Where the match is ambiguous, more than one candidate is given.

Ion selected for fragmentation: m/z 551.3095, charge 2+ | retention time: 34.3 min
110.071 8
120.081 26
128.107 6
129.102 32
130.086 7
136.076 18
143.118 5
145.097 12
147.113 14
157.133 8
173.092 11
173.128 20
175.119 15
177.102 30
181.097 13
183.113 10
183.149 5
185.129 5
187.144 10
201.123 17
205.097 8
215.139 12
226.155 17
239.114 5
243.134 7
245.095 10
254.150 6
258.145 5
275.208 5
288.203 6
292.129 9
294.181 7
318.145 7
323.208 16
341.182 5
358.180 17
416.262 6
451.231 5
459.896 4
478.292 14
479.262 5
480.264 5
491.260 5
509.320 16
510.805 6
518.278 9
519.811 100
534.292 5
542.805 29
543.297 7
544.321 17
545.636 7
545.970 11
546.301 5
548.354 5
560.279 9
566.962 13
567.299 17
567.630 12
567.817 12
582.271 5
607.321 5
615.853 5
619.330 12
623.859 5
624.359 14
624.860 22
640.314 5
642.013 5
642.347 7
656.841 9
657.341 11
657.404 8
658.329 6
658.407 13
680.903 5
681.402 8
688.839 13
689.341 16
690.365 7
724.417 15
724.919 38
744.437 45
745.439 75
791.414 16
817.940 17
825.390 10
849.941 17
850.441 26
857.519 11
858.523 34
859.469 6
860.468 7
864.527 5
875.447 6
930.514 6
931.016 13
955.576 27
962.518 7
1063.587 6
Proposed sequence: M(ox)PISLQQIR [90%]
Chemical formula: C47H84N14O14S | Calculated mass: 1100.6012 Da | Matched intensity: 12% | Bonds covered: 7 of 8 | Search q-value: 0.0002 | Protein: Protein polybromo-1 (PBRM1, Q86U86) | Residues: 426-434 | Measured neutral mass: 1100.604 Da | Order taken from the database: M1-P2
Annotated peaks: y6 at 744.437, b3 at 358.180, y4 at 544.321, y1 at 175.119, b2-CH4SO at 181.097, y7 at 857.519, b2 at 245.095, y5 at 657.404, b3-CH4SO at 294.181, y3 at 416.262, y2 at 288.203

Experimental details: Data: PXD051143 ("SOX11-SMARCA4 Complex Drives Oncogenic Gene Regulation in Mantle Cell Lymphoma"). The material is from Homo sapiens. The proteins underwent trypsin digestion. Fragmentation by HCD; spectra measured on Orbitrap Fusion Lumos.